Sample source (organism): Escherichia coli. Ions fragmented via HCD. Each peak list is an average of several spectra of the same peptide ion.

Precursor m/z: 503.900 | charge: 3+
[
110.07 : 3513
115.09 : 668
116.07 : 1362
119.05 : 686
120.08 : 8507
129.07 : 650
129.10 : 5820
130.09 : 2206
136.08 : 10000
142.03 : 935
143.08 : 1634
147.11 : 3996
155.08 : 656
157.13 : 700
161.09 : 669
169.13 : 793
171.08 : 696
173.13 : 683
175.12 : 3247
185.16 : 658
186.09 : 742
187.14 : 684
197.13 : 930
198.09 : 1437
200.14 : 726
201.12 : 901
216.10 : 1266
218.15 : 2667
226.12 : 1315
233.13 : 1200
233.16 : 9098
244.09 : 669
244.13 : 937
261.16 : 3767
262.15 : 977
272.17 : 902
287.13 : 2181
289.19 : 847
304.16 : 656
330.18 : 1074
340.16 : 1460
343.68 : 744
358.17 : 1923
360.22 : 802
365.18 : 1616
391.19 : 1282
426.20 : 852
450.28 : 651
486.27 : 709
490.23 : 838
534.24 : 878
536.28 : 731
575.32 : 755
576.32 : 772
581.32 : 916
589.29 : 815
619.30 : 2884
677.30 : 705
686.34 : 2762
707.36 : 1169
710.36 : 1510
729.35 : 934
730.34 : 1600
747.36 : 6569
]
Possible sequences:
1. VGDEPYYPVNDNK (prob. 0.99)
Chemical formula: C67H96N16O24 | Protein: UDP-galactopyranose mutase (glf, P37747) | Location: 305-317 | Protein's organism: Escherichia coli | Order not shown by the fragments: V1-G2, D3-Y7, N10-D11
What each peak is: imm. Y 136.08, a2+ 129.10, y1+ 147.11, y2+ 261.16, y6+ 686.34, y1-NH3+ 130.09, y3-H2O+ 358.17, a3+ 244.13, int. PVND 426.20, y4+ 490.23, y5+ 589.29, y6++ 343.68, y11++ 677.30